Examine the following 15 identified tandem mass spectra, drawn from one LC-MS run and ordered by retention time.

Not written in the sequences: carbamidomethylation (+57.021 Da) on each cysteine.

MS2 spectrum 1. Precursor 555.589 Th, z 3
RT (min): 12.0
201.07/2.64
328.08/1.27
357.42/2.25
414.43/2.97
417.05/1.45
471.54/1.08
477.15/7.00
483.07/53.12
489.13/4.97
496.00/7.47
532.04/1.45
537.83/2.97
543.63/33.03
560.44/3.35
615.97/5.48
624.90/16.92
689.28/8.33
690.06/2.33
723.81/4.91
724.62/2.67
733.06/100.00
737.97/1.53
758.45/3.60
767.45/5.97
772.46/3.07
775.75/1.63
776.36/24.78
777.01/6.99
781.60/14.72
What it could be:
* LSSEEEYNSHNTVR - 0.99
Formula: C68H105N21O28 | Calculated mass: 1663.7438 Da | Explained intensity: 72% | Bonds covered: 7 of 13 | Protein match: UDP-glucose 4-epimerase (FXB42_16070, A0A5D0WIC9) | Taxon: Acetobacterium wieringae | Residues the ladder does not order: N8-R14
Fragment annotation: 733.06: y12^2 | 483.07: y12-H2O^3 | 776.36: y13^2 | 624.90: y10^2 | 689.28: y11^2 | 496.00: y8^2 | 767.45: y13-H2O^2 | 615.97: y10-H2O^2 | 723.81: y12-H2O^2 | 560.44: y9^2 | 414.43: y7^2 | 201.07: b2

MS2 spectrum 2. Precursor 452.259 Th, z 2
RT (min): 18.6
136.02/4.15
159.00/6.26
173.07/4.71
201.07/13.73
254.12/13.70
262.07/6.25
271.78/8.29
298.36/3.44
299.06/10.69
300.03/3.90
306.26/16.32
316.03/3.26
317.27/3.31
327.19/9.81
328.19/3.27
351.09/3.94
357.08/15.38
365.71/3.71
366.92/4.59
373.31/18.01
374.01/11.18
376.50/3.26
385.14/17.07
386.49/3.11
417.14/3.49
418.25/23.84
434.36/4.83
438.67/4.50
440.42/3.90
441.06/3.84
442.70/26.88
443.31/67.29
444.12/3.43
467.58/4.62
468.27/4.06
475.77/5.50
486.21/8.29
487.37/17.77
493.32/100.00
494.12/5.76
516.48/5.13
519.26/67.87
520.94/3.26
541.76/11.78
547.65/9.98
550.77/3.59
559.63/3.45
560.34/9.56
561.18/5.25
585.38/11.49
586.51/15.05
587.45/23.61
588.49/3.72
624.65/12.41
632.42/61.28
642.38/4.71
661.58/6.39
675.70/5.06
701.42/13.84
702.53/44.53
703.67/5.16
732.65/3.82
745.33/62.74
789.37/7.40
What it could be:
* ASLITGVDK - 0.99
Formula: C39H70N10O14 | Calculated mass: 902.5073 Da | Explained intensity: 41% | Bonds covered: 5 of 8 | Protein match: Chaperonin GroEL (groL, A0A1F2PEH1) | Taxon: Acetobacterium wieringae | Residues the ladder does not order: A1-S2, G6-V7, D8-K9
Fragment annotation: 519.26: y5 | 443.31: precursor-H2O^2 | 745.33: y7 | 632.42: y6 | 418.25: y4 | 373.31: y7^2 | 385.14: b4 | 254.12: b3-H2O | 486.21: b5 | 159.00: b2 | 262.07: y2 | 642.38: b7 | 468.27: b5-H2O

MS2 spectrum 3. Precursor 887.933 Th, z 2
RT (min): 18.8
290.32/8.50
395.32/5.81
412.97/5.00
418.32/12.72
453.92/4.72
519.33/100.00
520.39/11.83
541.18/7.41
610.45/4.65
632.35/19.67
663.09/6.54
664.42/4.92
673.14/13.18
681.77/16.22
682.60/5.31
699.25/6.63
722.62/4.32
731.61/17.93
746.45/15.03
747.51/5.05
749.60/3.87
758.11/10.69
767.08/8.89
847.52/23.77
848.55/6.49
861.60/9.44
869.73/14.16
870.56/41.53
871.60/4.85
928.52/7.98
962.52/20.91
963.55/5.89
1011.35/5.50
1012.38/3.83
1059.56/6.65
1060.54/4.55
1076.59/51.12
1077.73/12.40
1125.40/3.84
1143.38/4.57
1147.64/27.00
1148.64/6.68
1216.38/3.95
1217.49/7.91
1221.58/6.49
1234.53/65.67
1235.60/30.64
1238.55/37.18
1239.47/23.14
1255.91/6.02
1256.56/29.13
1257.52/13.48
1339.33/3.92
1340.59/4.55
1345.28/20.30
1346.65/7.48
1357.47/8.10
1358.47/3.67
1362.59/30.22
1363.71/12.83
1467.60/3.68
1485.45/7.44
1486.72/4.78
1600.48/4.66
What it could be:
* ELAVQSANDTNITQDR - 0.99
Formula: C71H119N23O30 | Calculated mass: 1773.8493 Da | Explained intensity: 68% | Bonds covered: 13 of 15 | Residues the ladder does not order: E1-L2, D15-R16
Fragment annotation: 519.33: y4 | 1234.53: y11 | 1076.59: y9 | 1235.60: y11 13C | 1362.59: y12 | 1256.56: b12 | 1147.64: y10 | 847.52: y7 | 962.52: y8 | 632.35: y5 | 731.61: y13^2 | 681.77: y12^2 | 746.45: y6 | 1257.52: b12 13C | 673.14: y12-H2O^2 | 1363.71: y12 13C | 418.32: y3 | 1077.73: y9 13C | 520.39: y4 13C | 758.11: y14-H2O^2 | 767.08: y14^2 | 290.32: y2 | 928.52: b9 | 1148.64: y10 13C | 1059.56: y9-NH3 | 848.55: y7 13C | 963.55: y8 13C | 395.32: b4-H2O | 747.51: y6 13C | 610.45: b6-H2O | 1060.54: y9-NH3 13C

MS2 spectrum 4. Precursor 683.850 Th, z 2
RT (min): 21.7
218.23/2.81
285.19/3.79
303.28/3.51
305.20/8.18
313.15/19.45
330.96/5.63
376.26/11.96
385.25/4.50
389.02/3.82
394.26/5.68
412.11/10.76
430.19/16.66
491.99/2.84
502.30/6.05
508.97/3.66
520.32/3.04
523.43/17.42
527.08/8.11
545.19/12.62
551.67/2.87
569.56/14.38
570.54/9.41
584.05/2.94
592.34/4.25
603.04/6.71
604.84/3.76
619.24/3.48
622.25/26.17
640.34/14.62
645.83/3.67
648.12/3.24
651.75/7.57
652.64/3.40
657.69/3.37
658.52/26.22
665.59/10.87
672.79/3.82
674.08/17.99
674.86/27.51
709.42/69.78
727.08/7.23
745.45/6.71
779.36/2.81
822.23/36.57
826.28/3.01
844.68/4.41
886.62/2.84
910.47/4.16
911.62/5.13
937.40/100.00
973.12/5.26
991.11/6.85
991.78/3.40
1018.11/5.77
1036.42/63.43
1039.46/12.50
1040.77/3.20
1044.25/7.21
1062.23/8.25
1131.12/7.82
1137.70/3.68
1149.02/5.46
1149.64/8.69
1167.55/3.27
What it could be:
* SGSVVDLSVM(ox)ASAK - 0.99
Formula: C56H99N15O22S | Calculated mass: 1365.6810 Da | Explained intensity: 69% | Bonds covered: 9 of 13 | Residues the ladder does not order: S1-V4, A13-K14
Fragment annotation: 937.40: y9 | 709.42: y7 | 1036.42: y10 | 822.23: y8 | 674.86: precursor-H2O^2 | 658.52: b7 | 622.25: y6 | 313.15: b4-H2O | 523.43: y5 | 430.19: b5 | 640.34: b7-H2O or y13^2 | 545.19: b6 | 376.26: y4 | 412.11: b5-H2O | 1149.64: b12 | 1062.23: b11 | 305.20: y3 | 527.08: b6-H2O | 745.45: b8 | 330.96: b4 | 826.28: b9-H2O | 218.23: y2

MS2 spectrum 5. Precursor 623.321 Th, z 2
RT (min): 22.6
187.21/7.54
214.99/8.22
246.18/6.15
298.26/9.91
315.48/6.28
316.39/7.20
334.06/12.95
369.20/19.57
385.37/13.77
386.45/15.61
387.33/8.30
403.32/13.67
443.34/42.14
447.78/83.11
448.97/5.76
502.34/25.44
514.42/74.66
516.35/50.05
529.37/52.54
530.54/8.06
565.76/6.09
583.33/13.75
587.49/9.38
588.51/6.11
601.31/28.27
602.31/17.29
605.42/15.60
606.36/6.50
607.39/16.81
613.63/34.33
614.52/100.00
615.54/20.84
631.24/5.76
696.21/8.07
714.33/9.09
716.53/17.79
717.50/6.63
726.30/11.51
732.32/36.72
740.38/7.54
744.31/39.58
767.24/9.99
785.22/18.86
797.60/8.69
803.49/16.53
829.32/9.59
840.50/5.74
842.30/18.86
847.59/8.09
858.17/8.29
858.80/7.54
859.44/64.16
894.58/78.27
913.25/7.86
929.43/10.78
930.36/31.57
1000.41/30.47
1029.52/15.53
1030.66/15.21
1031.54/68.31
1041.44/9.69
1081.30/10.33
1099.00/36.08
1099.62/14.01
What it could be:
* DVTADEINAAVK - 0.99
Formula: C52H88N14O21 | Calculated mass: 1244.6248 Da | Explained intensity: 37% | Bonds covered: 9 of 11 | Protein match: Glyceraldehyde-3-phosphate dehydrogenase (gap, A0A5D0WNV3) | Taxon: Acetobacterium wieringae | Residues the ladder does not order: D5-E6, N8-A9
Fragment annotation: 614.52: precursor-H2O^2 | 1031.54: y10 | 859.44: y8 | 516.35: y10^2 | 744.31: b7 or y7 | 930.36: y9 | 1000.41: b10 | 502.34: y5 | 369.20: b4-H2O | 1099.62: b11 | 726.30: b7-H2O | 929.43: b9 | 298.26: b3-H2O | 214.99: b2 | 187.21: a2 | 246.18: y2 | 565.76: y11^2 | 631.24: b6 | 840.50: b8-H2O

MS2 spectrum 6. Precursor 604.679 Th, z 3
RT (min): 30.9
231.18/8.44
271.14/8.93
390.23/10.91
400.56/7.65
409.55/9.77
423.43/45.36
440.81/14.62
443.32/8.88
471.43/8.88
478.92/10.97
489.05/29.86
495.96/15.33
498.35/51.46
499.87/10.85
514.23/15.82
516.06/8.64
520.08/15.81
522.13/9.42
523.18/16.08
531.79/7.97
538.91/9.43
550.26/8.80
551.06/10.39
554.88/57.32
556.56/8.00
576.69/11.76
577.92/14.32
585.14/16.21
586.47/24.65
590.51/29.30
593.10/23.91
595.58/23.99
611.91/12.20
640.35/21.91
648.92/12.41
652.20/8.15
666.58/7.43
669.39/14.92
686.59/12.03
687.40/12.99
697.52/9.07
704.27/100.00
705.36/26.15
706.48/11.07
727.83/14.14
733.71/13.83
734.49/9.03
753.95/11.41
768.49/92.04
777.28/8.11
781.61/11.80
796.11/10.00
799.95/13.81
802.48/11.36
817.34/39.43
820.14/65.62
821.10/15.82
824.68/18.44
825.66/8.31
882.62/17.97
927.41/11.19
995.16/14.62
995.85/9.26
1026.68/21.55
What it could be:
* TELKLPVTIINGQNSGK - 0.99
Formula: C79H138N22O26 | Calculated mass: 1811.0153 Da | Explained intensity: 29% | Bonds covered: 7 of 16 | Protein match: Succinylglutamate desuccinylase (FXB42_05065, A0A5D0WSM0) | Taxon: Acetobacterium wieringae | Residues the ladder does not order: T1-E2, L3-V7, Q13-K17
Fragment annotation: 704.27: y7 | 554.88: b10^2 | 498.35: b9^2 | 817.34: y8 | 705.36: y7 13C | 640.35: b12^2 | 882.62: b8 | 611.91: b11^2 | 781.61: b7 | 409.55: y8^2 | 231.18: b2

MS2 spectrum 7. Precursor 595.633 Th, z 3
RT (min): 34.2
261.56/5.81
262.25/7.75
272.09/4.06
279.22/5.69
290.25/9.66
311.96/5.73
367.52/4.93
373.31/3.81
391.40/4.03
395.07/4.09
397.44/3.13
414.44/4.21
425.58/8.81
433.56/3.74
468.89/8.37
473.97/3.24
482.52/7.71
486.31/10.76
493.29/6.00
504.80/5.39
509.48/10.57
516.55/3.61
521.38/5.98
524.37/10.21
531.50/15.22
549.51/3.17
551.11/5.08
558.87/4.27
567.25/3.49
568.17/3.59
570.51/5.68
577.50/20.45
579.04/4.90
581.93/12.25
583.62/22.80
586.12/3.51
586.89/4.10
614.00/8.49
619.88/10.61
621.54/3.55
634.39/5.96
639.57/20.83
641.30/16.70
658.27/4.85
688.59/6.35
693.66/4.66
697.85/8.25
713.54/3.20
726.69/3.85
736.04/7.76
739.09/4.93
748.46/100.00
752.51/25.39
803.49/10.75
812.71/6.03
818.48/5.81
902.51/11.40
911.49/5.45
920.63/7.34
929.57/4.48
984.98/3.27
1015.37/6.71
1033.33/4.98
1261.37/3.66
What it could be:
* CETITEGEIIDVIHR - 0.99
Formula: C75H125N21O27S | Calculated mass: 1783.8774 Da | Explained intensity: 51% | Bonds covered: 8 of 14 | Protein match: L-2-hydroxyglutarate oxidase LhgO (lhgO_1, A0A1F2PK47) | Taxon: Acetobacterium wieringae | Residues the ladder does not order: C1-E2, T5-E8, I13-R15
Fragment annotation: 748.46: y13^2 | 752.51: y6 | 639.57: y5 | 577.50: a5 | 641.30: y11^2 | 581.93: y10-H2O^2 | 902.51: b8-H2O | 486.31: b4-H2O | 524.37: y4 | 290.25: b2 | 425.58: y3 | 697.85: y12^2 | 262.25: a2 | 920.63: b8 | 391.40: b3 | 373.31: b3-H2O | 433.56: y7^2 | 621.54: y5-H2O

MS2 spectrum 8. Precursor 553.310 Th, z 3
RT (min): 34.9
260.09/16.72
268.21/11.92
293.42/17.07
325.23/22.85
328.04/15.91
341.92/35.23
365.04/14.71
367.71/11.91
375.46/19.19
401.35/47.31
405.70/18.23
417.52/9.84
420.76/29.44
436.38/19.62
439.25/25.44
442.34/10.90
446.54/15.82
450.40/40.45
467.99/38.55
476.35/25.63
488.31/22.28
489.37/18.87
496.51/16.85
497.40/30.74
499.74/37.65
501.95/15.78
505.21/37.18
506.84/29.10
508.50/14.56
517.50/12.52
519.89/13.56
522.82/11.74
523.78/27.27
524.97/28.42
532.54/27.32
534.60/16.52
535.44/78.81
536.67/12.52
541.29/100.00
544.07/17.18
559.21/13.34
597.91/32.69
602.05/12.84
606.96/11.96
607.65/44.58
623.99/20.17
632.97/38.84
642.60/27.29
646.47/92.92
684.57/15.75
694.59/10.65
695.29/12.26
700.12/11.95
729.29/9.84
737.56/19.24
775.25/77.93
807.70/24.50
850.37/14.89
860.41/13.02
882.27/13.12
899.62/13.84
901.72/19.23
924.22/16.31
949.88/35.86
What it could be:
* IRDTGDAGLISLADLK - 0.99
Formula: C71H124N20O25 | Calculated mass: 1656.9046 Da | Explained intensity: 24% | Bonds covered: 7 of 15 | Residues the ladder does not order: I1-A7, G8-L9, L15-K16
Fragment annotation: 541.29: b11-H2O^2 or y5-H2O | 646.47: y6 | 450.40: b9^2 | 597.91: b12-H2O^2 | 506.84: b10^2 | 642.60: b13^2 | 260.09: y2 | 559.21: y5 | 606.96: b12^2 | 700.12: b14^2 | 729.29: b7

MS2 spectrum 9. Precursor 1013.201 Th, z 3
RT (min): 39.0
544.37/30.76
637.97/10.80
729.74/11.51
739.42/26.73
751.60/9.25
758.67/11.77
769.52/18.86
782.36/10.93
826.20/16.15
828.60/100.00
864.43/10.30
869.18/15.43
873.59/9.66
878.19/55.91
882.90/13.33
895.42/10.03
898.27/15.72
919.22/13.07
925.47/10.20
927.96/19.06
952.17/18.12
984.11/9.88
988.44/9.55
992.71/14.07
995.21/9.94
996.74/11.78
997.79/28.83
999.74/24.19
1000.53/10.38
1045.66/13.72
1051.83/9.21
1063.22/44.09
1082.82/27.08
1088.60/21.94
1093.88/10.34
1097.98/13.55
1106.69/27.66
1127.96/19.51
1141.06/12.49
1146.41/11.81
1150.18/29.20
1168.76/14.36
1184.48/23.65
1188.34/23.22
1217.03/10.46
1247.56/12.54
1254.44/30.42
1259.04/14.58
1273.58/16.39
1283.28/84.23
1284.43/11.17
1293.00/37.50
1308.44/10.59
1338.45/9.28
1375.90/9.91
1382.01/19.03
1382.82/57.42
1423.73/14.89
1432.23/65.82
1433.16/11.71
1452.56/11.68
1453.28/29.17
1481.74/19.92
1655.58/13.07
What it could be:
* VAAAIEAISSGDVVVPTAIGNQTDDVQQLR - 0.90
Formula: C129H217N37O47 | Calculated mass: 3036.5728 Da | Explained intensity: 42% | Bonds covered: 11 of 29 | Protein match: Membrane lipoprotein TpN38(B) (CLNEO_12610, A0A136WFR7) | Taxon: Anaerotignum neopropionicum | Residues the ladder does not order: V1-I8, G11-V13, P16-I19, G20-T23, D24-V26
Fragment annotation: 828.60: y15^2 | 1432.23: b29^2 | 1382.82: b15 | 878.19: y16^2 | 1063.22: y20^2 | 544.37: y4 | 1150.18: y22^2 | 1106.69: y21^2 | 739.42: b8 | 1184.48: b13 | 927.96: y17^2 | 1273.58: y11 | 882.90: b19^2 | 1247.56: b26^2 | 1141.06: b24^2 or y22-H2O^2 | 895.42: b10-H2O | 1375.90: b28^2 | 873.59: y7

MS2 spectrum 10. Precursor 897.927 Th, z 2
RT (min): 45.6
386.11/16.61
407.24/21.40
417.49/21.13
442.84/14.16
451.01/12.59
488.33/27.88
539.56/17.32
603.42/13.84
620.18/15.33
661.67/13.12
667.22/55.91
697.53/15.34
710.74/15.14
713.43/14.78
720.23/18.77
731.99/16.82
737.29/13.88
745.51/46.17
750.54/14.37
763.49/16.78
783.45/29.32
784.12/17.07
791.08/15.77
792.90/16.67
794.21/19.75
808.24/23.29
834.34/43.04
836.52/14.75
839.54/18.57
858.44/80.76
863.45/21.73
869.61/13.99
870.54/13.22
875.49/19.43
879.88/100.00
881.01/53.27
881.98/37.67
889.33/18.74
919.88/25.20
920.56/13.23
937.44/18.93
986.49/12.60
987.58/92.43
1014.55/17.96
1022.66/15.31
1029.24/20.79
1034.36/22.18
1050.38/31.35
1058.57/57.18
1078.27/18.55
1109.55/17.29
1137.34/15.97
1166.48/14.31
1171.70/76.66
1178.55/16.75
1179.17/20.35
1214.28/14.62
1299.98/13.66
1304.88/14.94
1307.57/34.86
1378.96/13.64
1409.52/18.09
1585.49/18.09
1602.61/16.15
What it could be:
* DNSSGYIAEIQEALER - 0.99
Formula: C75H119N21O30 | Calculated mass: 1793.8432 Da | Explained intensity: 38% | Bonds covered: 9 of 15 | Residues the ladder does not order: D1-N2, S3-Y6, L14-R16
Fragment annotation: 987.58: y8 | 858.44: y7 | 1171.70: y10 | 1058.57: y9 | 745.51: y6 | 1307.57: b12 | 1050.38: b10 | 783.45: y14^2 | 488.33: y4 | 808.24: b8 | 417.49: y3 | 937.44: b9 | 720.23: b7-NH3 | 1178.55: b11 | 386.11: b4-H2O | 737.29: b7 | 920.56: b9-NH3

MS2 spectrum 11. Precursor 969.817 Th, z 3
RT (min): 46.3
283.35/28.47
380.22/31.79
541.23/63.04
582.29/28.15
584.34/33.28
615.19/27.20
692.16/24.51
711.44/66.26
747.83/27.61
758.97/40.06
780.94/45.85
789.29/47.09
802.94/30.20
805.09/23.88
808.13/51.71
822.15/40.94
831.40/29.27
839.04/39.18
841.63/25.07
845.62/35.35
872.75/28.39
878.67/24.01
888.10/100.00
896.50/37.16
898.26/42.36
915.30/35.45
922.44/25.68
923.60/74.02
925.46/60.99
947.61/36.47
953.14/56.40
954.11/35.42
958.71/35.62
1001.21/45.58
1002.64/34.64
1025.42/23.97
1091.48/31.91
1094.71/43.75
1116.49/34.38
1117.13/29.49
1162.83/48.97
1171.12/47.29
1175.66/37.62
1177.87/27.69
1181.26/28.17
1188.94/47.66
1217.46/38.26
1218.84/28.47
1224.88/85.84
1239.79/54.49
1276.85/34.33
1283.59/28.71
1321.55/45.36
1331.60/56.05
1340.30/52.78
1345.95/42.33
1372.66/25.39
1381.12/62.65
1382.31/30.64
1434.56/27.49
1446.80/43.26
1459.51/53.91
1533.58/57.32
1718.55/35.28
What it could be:
* LGDYKGAEVDSLEAEITDEEIVAELAK - 0.90
Formula: C126H203N29O49 | Calculated mass: 2906.4284 Da | Explained intensity: 17% | Bonds covered: 8 of 26 | Protein match: Trigger factor (tig, A0A5D0WVK8) | Taxon: Acetobacterium wieringae | Residues the ladder does not order: L1-E15, D18-E19, E20-V22, E24-L25
Fragment annotation: 1224.88: b23^2 | 1381.12: b26^2 | 1188.94: b22^2 | 789.29: b15^2 | 1345.95: b25^2 | 1217.46: y11 | 896.50: b17^2 | 1116.49: y10 | 872.75: y8 | 1372.66: b26-NH3^2 or b26-H2O^2

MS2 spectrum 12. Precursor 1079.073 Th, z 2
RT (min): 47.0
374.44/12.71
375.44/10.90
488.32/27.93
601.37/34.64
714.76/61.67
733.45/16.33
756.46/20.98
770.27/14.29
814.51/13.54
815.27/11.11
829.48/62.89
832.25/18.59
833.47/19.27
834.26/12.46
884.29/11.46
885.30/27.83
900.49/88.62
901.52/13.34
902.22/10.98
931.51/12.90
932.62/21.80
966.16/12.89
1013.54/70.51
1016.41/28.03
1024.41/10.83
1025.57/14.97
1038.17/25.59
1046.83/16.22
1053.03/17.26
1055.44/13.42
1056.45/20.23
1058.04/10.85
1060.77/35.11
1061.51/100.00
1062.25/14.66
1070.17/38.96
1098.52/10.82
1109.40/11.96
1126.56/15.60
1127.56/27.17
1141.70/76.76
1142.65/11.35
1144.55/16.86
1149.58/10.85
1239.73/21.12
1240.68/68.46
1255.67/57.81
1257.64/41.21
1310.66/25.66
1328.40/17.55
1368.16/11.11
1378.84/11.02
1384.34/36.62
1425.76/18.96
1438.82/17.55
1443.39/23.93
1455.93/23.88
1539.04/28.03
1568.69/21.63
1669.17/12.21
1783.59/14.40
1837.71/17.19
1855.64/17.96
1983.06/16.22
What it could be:
* QVLTM(ox)LAENGALADLLNAGAR - 0.99
Formula: C91H157N27O31S | Calculated mass: 2156.1260 Da | Explained intensity: 64% | Bonds covered: 13 of 20 | Residues the ladder does not order: Q1-M5, G10-A11, A18-A20
Fragment annotation: 900.49: y9 | 1141.70: y12 | 1013.54: y10 | 1240.68: b12-NH3 | 829.48: y8 | 714.76: y7 | 1255.67: y13 | 1257.64: b12 | 1070.17: precursor-H2O^2 | 1384.34: y14 | 601.37: y6 | 1016.41: b9 | 488.32: y5 | 885.30: b8-NH3 | 1127.56: b11-NH3 | 1310.66: b13-H2O | 1455.93: y15 | 1568.69: y16 | 1239.73: b12-H2O | 756.46: b7-NH3 | 1056.45: b10-NH3 | 1425.76: b14-H2O | 1438.82: y15-NH3 | 1144.55: b11 | 1983.06: b20 | 1126.56: b11-H2O | 1055.44: b10-H2O | 901.52: y9 13C | 374.44: y4 | 884.29: b8-H2O | 1142.65: y12 13C | 902.22: b8

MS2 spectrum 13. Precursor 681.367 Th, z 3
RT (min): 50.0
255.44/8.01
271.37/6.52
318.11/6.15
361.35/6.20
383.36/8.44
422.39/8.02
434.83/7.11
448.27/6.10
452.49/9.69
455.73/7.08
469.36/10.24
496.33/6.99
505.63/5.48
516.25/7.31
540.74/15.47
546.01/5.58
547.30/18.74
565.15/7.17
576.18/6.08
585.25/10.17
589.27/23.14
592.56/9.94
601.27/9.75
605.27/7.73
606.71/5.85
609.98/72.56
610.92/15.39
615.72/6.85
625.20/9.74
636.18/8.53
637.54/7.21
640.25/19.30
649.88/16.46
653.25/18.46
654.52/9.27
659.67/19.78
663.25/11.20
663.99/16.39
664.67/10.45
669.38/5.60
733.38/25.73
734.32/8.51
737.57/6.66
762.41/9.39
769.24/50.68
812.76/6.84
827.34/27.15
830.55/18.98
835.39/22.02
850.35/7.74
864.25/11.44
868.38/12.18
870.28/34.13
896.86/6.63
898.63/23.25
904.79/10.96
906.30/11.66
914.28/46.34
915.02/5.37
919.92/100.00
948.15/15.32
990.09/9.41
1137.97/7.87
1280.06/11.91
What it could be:
* VGIIPTGTELVEAGEAMAVGK - 0.90
Formula: C89H152N22O30S | Calculated mass: 2041.0765 Da | Explained intensity: 31% | Bonds covered: 11 of 20 | Residues the ladder does not order: V1-I4, P5-E9, L10-V11, G20-K21
Fragment annotation: 919.92: b19^2 | 769.24: b16^2 | 870.28: b18^2 | 835.39: b17^2 | 830.55: y17^2 | 540.74: b11^2 | 868.38: b9 | 762.41: y8 | 383.36: b4 | 850.35: b9-H2O | 605.27: b12^2 | 576.18: y6 | 669.38: b14^2

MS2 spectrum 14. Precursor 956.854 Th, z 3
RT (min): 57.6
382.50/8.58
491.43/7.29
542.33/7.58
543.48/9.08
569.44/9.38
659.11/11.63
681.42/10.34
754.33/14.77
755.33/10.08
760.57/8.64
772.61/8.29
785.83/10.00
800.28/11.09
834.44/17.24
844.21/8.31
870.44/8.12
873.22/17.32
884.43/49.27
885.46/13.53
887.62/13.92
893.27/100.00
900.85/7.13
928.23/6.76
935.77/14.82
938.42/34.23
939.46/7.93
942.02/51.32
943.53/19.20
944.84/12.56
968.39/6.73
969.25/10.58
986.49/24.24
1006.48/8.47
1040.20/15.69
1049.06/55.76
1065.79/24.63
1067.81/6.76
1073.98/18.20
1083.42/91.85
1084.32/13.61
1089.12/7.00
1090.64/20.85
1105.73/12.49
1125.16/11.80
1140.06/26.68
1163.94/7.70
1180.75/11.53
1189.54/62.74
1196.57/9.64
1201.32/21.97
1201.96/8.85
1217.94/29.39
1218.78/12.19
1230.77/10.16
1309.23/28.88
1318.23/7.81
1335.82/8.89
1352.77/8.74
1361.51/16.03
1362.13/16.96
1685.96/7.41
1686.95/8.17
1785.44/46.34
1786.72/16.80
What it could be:
* AQTSGTIIDVSQCPDLVPILAVVGSLSK - 0.90
Formula: C125H214N32O42S | Calculated mass: 2867.5314 Da | Explained intensity: 63% | Bonds covered: 14 of 27 | Protein match: 3-phosphoshikimate 1-carboxyvinyltransferase (aroA, A0A5D0WP72) | Taxon: Acetobacterium wieringae | Residues the ladder does not order: A1-I7, D9-Q12, P14-L16, P18-I19, S25-L26
Fragment annotation: 893.27: b17^2 | 1083.42: y11 | 1189.54: b23^2 | 1049.06: y20^2 | 942.02: y18^2 or b18^2 | 884.43: b17-H2O^2 | 1217.94: b24^2 | 1309.23: b26-H2O^2 | 1140.06: b22^2 | 986.49: y10 or b10 | 1201.32: b12 | 1090.64: b21^2 | 873.22: y9 | 834.44: y16^2 | 1362.13: b27^2 | 1361.51: b13 | 754.33: y15^2 or b8-H2O | 1084.32: y11 13C | 1105.73: y21^2 | 659.11: b7 | 1180.75: b23-H2O^2 | 681.42: b13^2 | 1352.77: b27-H2O^2 | 760.57: y8 | 844.21: b16^2 | 870.44: b9-NH3 | 1318.23: b26^2 | 542.33: y11^2 | 491.43: y5

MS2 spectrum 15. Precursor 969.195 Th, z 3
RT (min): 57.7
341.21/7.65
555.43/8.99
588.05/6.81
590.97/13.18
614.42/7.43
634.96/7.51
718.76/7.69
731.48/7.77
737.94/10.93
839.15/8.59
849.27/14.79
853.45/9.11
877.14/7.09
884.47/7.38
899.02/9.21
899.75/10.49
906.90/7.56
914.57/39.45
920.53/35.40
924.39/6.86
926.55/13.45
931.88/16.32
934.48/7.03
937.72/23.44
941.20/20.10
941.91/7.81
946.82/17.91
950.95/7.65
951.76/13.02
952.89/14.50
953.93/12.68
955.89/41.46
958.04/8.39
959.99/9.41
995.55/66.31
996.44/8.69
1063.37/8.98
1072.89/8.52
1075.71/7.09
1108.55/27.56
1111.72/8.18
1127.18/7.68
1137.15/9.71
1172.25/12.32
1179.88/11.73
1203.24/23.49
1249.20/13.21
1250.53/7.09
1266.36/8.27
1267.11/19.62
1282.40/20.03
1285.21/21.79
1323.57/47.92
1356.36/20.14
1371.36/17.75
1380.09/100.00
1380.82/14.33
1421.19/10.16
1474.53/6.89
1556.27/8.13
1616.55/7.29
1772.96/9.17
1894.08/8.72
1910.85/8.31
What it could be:
* NNILTQASQAMLAQANQLPQGVLQLLQ - 0.90
Formula: C125H213N37O40S | Calculated mass: 2904.5491 Da | Explained intensity: 41% | Bonds covered: 9 of 26 | Protein match: Flagellin (hag, A0A136WFM5) | Taxon: Anaerotignum neopropionicum | Residues the ladder does not order: N1-M11, L12-A13, Q14-Q17, P19-V22
Fragment annotation: 1380.09: b26^2 | 995.55: y9 | 1323.57: b25^2 | 955.89: b18^2 | 1108.55: y10 | 1203.24: b23^2 | 1356.36: b13 | 1267.11: b24^2 | 946.82: b18-H2O^2 | 1172.25: b11 | 899.75: b17^2 | 996.44: y9 13C | 1910.85: b18 | 614.42: y5

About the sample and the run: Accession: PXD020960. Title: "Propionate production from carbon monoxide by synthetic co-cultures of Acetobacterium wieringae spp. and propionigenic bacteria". Species in the dataset: Acetobacterium wieringae and Anaerotignum neopropionicum DSM 3847. Cell pellets lysed in SDS buffer with sonication; 60 µg protein run shortly on SDS-PAGE, lane cut into four slices, reduced, alkylated, in-gel trypsin digested, C18 cleanup; nanoLC C18 reversed phase, LTQ-Orbitrap XL positive mode, data-dependent CID MS/MS, label-free quantitation. The sample: strain: Acetobacterium wieringae strain JM + Anaerotignum neopropionicum DSM 3847; material: cell pellet; treatment: carbon monoxide with 20 mM acetate; medium: basal medium with 1 mM formate, 0.1 g/L yeast extract, 20 mM acetate, CO/N2/CO2 (50:30:20) headspace; time: day 4; extract: SDS lysate, in-gel trypsin digest; fraction: gel slice 2. Proteolytic enzyme: trypsin. For these spectra the fragmentation method was CID. Fragment tolerance: 0.5 m/z.